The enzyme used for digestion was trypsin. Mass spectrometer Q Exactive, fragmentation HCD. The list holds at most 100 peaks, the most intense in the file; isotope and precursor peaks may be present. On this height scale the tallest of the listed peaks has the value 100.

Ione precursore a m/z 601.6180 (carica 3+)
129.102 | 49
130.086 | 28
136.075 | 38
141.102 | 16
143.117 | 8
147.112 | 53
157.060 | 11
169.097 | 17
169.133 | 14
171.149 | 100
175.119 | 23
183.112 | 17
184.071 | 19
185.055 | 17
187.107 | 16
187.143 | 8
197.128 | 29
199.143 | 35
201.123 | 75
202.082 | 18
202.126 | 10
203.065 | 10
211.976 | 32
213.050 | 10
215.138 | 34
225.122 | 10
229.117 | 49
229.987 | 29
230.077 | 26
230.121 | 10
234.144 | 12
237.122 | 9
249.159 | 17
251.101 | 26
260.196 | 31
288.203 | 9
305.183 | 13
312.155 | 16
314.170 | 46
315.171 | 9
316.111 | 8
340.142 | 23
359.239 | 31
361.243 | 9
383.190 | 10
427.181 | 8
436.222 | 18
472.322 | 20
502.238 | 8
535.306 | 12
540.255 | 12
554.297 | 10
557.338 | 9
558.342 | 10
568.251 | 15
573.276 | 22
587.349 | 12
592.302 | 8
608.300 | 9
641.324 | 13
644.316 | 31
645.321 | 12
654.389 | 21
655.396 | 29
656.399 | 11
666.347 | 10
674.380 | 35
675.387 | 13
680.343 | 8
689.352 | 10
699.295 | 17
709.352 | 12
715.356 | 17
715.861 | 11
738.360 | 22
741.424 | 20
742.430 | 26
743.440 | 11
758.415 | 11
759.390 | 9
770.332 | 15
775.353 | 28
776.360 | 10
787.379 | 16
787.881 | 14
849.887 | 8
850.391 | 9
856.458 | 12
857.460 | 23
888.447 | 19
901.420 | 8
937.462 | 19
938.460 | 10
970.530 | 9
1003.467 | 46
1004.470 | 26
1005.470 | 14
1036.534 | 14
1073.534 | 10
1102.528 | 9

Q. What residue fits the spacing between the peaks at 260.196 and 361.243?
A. The peaks are 101.047 apart, matching threonine (T) with residue mass 101.048.

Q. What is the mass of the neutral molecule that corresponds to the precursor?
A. 1801.832 Da; that is (m/z − 1.00728) times 3.

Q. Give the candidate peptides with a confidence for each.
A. NDGSAERPYFMSSTLK
Match probability: 99%

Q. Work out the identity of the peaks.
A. 147.11 y1, 129.10 y1-H2O, 136.08 immonium Y, 260.20 y2, 130.09 y1-NH3, 230.08 b2, 202.08 a2, 715.36 y12^2+, 787.38 y14^2+, 787.88 y14^2+ isotope, 535.31 y5, 715.86 y12^2+ isotope, 1073.53 y9, 666.35 y6, 213.05 b2-NH3, 361.24 y3
Apparently also in the isolation window: VVDLMAHMASK (2+), giving 199.14 b2, 234.14 y2, 305.18 y3, 314.17 b3, 436.22 y4, 573.28 y5, 644.32 y6, 775.35 y7, 1003.47 y9, 1102.53 y10